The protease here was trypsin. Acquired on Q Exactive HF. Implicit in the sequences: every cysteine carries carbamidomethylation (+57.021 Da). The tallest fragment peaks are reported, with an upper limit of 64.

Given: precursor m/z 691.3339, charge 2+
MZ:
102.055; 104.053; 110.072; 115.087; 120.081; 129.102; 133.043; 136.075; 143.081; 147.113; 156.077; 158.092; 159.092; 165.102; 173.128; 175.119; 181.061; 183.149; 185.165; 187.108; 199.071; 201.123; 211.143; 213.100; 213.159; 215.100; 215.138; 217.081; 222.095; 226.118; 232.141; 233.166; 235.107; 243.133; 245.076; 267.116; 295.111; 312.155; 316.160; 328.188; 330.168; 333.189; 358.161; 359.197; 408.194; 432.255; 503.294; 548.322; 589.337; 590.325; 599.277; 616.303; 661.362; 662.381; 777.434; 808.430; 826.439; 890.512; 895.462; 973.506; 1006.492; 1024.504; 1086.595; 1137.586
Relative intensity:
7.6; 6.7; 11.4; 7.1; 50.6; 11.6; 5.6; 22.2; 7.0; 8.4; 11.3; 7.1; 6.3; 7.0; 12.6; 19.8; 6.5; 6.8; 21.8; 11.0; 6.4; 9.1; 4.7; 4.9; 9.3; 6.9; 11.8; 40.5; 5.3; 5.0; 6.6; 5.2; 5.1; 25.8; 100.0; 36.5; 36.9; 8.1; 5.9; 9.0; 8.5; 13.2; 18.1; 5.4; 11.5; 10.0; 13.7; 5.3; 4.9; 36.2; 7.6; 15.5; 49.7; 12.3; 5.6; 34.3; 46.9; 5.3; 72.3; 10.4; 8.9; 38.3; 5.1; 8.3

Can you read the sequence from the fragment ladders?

Charge 2+ and m/z 691.3339 put the neutral mass of the precursor at 1380.653 Da.

y series read C-terminus first; origin at water plus a proton (19.018):
y1 175.119: +156.101 = R
y2 232.141: +57.022 = G
y3 333.189: +101.048 = T
y4 432.255: +99.066 = V
y5 503.294: +71.039 = A
y6 590.325: +87.031 = S
y7 661.362: +71.037 = A
y8 808.430: +147.068 = F
y9 895.462: +87.032 = S
y10 1024.504: +129.042 = E
y11 1137.586: +113.082 = L/I
From the last y ion up to MH+: 244.07 = tentatively D + E, or M(+15.99) + P, order unknown

The b ions, taken from the N-terminus, build up from a proton (1.007):
b2 245.076: +244.069 = tentatively D + E, or M(+15.99) + P, order unknown
b3 358.161: +113.085 = L/I

So far the sequence reads <gap 244.069>LESFASAVTGR, with masses in place of the unread parts. Each L may be isoleucine.

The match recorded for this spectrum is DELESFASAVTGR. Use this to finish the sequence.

244.069 = DE (calculated 244.070)
Its calculated mass is 1380.652 Da, and the precursor gives 1380.653.

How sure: 99%
Assigned peaks:
- y1, 175.119
- y2, 232.141
- y3, 333.189
- y4, 432.255
- y5, 503.294
- y6, 590.325
- y7, 661.362
- y8, 808.430
- y9, 895.462
- y10, 1024.504
- y11, 1137.586
- b2, 245.076
- b3, 358.161
- y1-NH3, 158.092
- y3-NH3, 316.160
- y10-H2O, 1006.492
- a2, 217.081
- a3, 330.168
- internal-VT-CO, 173.128
- internal-VT, 201.123
- internal-EL-CO, 215.138
- internal-SF, 235.107
- internal-EL, 243.133
- immonium E, 102.055
- immonium F, 120.081